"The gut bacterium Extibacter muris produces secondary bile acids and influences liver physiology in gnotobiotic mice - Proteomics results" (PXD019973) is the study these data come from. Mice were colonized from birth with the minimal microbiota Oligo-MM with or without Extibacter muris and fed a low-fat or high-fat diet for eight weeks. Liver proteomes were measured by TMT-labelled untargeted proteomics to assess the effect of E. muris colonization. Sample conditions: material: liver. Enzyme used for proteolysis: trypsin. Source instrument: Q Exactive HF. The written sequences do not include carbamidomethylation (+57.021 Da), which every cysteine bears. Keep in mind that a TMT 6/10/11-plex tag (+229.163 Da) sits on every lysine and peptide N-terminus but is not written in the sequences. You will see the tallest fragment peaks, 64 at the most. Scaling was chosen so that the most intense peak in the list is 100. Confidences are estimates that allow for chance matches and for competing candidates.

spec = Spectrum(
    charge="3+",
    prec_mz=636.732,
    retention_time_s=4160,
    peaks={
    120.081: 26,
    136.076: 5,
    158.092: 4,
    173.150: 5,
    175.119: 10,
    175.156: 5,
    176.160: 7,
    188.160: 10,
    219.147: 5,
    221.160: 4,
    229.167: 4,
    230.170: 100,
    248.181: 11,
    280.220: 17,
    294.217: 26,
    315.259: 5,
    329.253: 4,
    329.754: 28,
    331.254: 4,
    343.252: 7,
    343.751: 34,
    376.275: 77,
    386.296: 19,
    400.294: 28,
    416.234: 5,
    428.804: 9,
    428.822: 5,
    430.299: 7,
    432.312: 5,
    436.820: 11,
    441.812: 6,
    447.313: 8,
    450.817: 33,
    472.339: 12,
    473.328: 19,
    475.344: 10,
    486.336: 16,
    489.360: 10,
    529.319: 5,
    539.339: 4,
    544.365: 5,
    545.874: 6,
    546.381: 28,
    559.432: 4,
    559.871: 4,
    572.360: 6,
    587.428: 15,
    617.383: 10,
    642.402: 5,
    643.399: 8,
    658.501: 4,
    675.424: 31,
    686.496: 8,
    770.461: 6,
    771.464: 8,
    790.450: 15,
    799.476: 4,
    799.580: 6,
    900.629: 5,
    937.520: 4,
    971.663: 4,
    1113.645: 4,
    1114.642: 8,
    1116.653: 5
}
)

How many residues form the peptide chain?
Length: 11 residues.

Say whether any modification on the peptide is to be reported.
Reportable modification: yes; deamidation on N7.

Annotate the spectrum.
376.28 y1 +K, 489.36 y2 +L, 546.38 y3 +G, 675.42 y4 +E, 790.45 y5 +N(+0.98), 937.52 y6 +F, 587.43 b1 +K, 294.22 b1++, 686.50 b2 +V, 343.75 b2++, 799.58 b3 +I, 400.29 b3++, 900.63 b4 +T, 450.82 b4++, 971.66 b5 +A, 486.34 b5++, 559.87 b6++ +F, 617.38 b7++ +N(+0.98), 441.81 b4-H2O++, 559.43 a1, 658.50 a2, 120.08 imm F, 230.17 whole tag

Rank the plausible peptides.
KVITAFN(+0.98)EGLK
Conf.: 99%
Competing matches: nothing close

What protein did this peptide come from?
Hemoglobin subunit beta-2 (Hbb-b2, P02089), residues 67 to 77 (not unique: other genes encoding it, 1).

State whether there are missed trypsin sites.
The enzyme failed to cut after K1, giving a count of 1.

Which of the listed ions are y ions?
y1, y2, y3, y4, y5 and y6.